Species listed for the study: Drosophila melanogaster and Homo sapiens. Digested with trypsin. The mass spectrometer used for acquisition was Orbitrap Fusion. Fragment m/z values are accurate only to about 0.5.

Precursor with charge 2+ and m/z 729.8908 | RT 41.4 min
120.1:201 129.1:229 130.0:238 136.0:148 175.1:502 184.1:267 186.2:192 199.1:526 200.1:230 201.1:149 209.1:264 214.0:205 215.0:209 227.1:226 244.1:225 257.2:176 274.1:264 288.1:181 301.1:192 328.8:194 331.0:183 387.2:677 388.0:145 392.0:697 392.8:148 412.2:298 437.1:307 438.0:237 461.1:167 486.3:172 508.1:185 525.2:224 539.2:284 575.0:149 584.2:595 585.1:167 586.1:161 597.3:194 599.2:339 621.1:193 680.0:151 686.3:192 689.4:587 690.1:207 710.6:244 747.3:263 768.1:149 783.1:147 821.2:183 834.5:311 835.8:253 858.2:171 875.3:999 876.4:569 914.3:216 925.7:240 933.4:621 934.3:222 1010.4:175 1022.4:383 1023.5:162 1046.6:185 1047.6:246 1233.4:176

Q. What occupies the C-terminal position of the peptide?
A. Arginine, symbol R.

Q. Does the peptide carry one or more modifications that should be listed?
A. Yes. On the peptide: cyclisation to pyroglutamate on the N-terminus.

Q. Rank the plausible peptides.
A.
  [-17.0265]-QPNNFFELVLVR: 0.99

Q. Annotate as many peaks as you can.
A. 120.1 is immonium F; 175.1 is y1+; 209.1 is b2+; 257.2 is y2-NH3+; 274.1 is y2+; 387.2 is y3+; 388.0 is y3+ isotope; 437.1 is b4+; 486.3 is y4+; 584.2 is b5+; 585.1 is b5+ isotope; 599.2 is y5+; 875.3 is y7+; 876.4 is y7+ isotope; 1022.4 is y8+; 1023.5 is y8+ isotope

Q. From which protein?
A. Fanconi anemia group D2 protein homolog (Fancd2, Q8MYL1, Drosophila melanogaster), residues 85 to 96.

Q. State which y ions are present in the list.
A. y1, y2, y3, y4, y5, y7 and y8.